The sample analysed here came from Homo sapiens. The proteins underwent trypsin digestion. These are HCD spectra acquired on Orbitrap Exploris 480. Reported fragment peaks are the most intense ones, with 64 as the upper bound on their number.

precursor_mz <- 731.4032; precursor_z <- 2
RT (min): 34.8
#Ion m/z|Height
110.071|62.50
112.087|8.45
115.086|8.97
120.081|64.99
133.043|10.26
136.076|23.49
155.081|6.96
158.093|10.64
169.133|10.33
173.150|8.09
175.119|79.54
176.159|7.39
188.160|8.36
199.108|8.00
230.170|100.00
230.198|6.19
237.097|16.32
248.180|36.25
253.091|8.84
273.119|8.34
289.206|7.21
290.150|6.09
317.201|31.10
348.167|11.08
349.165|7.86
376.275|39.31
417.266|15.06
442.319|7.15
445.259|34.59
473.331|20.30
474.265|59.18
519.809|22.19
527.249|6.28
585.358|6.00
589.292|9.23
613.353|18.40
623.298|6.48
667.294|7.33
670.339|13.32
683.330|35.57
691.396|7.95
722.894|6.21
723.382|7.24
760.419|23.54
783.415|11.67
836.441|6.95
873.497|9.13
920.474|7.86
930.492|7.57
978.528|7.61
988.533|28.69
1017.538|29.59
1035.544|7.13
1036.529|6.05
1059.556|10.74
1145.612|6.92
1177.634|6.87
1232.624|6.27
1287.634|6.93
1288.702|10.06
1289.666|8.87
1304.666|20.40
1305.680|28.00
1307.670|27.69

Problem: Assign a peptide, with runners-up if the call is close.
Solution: [+229.1629]-SQPAFLDAIDR, 90%

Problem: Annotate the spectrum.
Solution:
- y1+, 175.119
- y2+, 290.150
- y4+, 474.265
- y5+, 589.292
- y8+, 920.474
- y9+, 1017.538
- y10+, 1145.612
- b1+, 317.201
- b2+, 445.259
- b4+, 613.353
- b5+, 760.419
- b6+, 873.497
- b7+, 988.533
- b8+, 1059.556
- y1-NH3+, 158.093
- y2-NH3+, 273.119
- a1+, 289.206
- a2+, 417.266
- a4+, 585.358
- precursor-NH3++, 722.894
- imm(R-NH3), 112.087
- imm(F), 120.081
- whole tag, 230.170

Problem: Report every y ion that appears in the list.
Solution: y1, y2, y4, y5, y8, y9 and y10.